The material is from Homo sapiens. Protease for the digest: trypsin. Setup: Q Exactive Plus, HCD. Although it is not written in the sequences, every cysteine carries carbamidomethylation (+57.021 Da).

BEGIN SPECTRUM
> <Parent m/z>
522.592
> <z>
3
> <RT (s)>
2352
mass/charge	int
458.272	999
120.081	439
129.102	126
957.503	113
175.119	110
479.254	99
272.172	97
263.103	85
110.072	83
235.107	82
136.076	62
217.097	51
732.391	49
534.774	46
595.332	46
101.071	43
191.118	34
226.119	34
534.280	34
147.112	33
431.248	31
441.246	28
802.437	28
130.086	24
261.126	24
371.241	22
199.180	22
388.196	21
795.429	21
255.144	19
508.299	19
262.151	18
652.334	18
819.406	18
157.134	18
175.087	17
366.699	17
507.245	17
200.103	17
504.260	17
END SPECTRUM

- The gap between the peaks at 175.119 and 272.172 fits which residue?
  Gap: 97.053 | Match: proline (P) | Residue mass: 97.053

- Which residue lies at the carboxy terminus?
  Arginine (R)

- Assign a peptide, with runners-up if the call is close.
  FDFAQPQHSHVPR (prob. 99%)

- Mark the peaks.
  175.12	y1
272.17	y2
371.24	y3
508.30	y4
595.33	y5
732.39	y6
366.70	y6++
957.50	y8
479.25	y8++
652.33	y11++
263.10	b2
255.14	y2-NH3
534.28	y9-H2O++
534.77	y9-NH3++
235.11	a2
200.10	int. AQ
226.12	int. QP
101.07	immonium Q
110.07	immonium H
120.08	immonium F

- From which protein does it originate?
  GPI ethanolamine phosphate transferase 3, catalytic subunit (PIGO, Q8TEQ8), residues 80 to 92.